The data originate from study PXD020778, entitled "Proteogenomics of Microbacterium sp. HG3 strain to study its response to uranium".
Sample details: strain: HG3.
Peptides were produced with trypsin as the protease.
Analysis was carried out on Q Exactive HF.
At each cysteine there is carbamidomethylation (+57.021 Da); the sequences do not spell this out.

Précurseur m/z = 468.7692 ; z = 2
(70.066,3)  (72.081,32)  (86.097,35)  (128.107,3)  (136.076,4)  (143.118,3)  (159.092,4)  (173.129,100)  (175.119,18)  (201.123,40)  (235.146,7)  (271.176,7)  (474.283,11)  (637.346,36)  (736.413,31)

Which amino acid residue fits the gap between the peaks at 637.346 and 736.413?
The distance between the peaks is 99.067, which fits the residue mass of valine (V), 99.068.

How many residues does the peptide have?
7 residues.

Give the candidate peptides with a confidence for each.
SLVYWLR (high)

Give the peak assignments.
m/z 175.119: y1
m/z 474.283: y3
m/z 637.346: y4
m/z 736.413: y5
m/z 201.123: b2
m/z 271.176: y2-NH3
m/z 173.129: a2
m/z 72.081: imm(V)
m/z 86.097: imm(L/I)
m/z 136.076: imm(Y)
m/z 159.092: imm(W)

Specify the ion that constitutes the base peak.
The peak at m/z 173.129 is a2: the first 2 residues (SL), charge 1+, minus CO.